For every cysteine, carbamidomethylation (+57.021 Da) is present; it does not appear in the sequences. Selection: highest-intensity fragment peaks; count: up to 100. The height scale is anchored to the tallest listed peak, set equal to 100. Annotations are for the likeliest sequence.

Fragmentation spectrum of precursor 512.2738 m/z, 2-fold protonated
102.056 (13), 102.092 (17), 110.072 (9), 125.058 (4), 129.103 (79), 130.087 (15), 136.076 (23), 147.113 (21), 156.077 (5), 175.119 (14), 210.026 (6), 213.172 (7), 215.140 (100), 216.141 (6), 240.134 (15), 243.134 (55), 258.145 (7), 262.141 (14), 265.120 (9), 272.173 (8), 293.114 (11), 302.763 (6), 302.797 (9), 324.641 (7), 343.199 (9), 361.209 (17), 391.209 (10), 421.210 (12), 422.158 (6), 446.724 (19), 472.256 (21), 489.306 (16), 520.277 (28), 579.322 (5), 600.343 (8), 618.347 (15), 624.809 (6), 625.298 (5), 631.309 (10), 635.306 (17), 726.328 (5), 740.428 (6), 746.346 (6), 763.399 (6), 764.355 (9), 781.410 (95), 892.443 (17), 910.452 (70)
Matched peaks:
147.113 y(1)
262.141 y(2)
361.209 y(3)
489.306 y(4)
618.347 y(5)
781.410 y(6)
391.209 y(6)^2
910.452 y(7)
243.134 b(2)
129.103 y(1)-H2O
130.087 y(1)-NH3
343.199 y(3)-H2O
763.399 y(6)-H2O
892.443 y(7)-H2O
446.724 y(7)-H2O^2
215.140 a(2)
240.134 internal EK-H2O
258.145 internal EK
265.120 internal EY-CO
293.114 internal EY
421.210 internal YEK
422.158 internal EYE
520.277 internal YEKV
102.056 imm(E)
136.076 imm(Y)
216.141 a(2) 13C
Top candidate: IEYEKVDK (prob. 0.99)
Chemical formula: C46H74N10O16 | Precursor mass error: +4.5 ppm | Explained intensity: 78% | Backbone bonds with an ion: 7 of 7 | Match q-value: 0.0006 | Measured neutral mass: 1022.533 Da

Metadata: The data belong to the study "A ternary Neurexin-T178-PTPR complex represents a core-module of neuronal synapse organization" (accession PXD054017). The study covers Mus musculus and Rattus norvegicus. The sample was digested using trypsin. Fragmented using HCD.